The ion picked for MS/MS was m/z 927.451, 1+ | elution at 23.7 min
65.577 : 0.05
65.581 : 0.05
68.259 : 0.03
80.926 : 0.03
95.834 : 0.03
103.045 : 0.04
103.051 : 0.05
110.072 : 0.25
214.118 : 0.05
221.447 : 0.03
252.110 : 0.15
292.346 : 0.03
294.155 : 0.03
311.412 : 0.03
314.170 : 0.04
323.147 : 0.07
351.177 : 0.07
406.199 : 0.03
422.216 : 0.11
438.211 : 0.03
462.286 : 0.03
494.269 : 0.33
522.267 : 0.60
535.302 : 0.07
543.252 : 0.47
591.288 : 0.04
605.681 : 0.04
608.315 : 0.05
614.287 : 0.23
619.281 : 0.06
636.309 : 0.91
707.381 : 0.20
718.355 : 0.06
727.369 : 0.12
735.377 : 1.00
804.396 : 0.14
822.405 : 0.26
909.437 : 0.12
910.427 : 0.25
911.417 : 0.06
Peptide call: AEIAHNVSS
How sure: 0.99
Modified residues: none; Monoisotopic mass: 926.4458 Da; Bond coverage: 7 of 8; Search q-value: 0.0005; Observed mass: 926.444 Da
Peak identities: 110.072 -> imm H, 214.118 -> internal NV, 252.110 -> internal HN, 314.170 -> b3, 323.147 -> internal AHN, 351.177 -> internal HNV, 422.216 -> internal AHNV, 438.211 -> internal HNVS, 494.269 -> a5, 522.267 -> b5, 543.252 -> y5, 608.315 -> a6, 614.287 -> y6, 619.281 -> b6-NH3, 636.309 -> b6, 707.381 -> a7, 718.355 -> b7-NH3, 727.369 -> y7, 735.377 -> b7, 804.396 -> b8-H2O, 822.405 -> b8, 909.437 -> p-H2O, 910.427 -> p-NH3

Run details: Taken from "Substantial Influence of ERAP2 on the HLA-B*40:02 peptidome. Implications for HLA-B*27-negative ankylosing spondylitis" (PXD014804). Sampled organism(s): Homo sapiens. Experimental condition: strain: HMy2.C1R transfected with HLA-B*40:02; material: B lymphoblastoid cells; extract: HLA class I-bound peptides (W6/32 immunoaffinity, acid elution). Prep note: protease digestion skipped. Tandem mass spectra were obtained on Q Exactive by means of HCD fragmentation.